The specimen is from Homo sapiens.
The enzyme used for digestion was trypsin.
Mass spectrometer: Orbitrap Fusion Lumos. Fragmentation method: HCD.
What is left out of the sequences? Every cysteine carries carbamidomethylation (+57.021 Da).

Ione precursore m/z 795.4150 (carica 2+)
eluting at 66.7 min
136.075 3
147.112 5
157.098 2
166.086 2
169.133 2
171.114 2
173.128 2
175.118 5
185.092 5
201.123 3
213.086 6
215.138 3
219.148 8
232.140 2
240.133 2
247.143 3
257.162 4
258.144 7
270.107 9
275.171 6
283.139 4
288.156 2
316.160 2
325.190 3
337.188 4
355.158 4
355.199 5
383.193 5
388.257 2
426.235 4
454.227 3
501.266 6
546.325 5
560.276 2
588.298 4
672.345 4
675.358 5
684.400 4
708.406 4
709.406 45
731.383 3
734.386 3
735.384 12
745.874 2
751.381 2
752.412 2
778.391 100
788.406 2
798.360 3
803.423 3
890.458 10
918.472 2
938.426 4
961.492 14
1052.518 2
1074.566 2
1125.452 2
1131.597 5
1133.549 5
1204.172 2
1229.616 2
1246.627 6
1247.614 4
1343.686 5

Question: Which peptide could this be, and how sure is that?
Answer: VFPN(+0.98)GLASQEGTIQK
Probability: 99%
Lower-ranked matches: -

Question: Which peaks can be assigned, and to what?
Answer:
| m/z | ion |
|---|---|
| 147.112 | y1 |
| 275.171 | y2 |
| 388.257 | y3 |
| 546.325 | y5 |
| 675.358 | y6 |
| 803.423 | y7 |
| 890.458 | y8 |
| 961.492 | y9 |
| 1074.566 | y10 |
| 1131.597 | y11 |
| 1246.627 | y12 |
| 1343.686 | y13 |
| 672.345 | y13 2+ |
| 745.874 | y14 2+ |
| 247.143 | b2 |
| 257.162 | y2-H2O |
| 258.144 | y2-NH3 |
| 1229.616 | y12-NH3 |
| 219.148 | a2 |
| 270.107 | internal PN(+0.98)G |
| 383.193 | internal PN(+0.98)GL |
| 454.227 | internal PN(+0.98)GLA |

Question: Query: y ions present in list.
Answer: y1, y2, y3, y5, y6, y7, y8, y9, y10, y11, y12, y13 and y14.

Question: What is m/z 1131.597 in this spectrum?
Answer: The ion y11 gives the peak at m/z 1131.597; it corresponds to the last 11 residues (GLASQEGTIQK), charge 1+.

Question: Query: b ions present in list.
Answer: b2.

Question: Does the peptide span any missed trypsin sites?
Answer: There are none.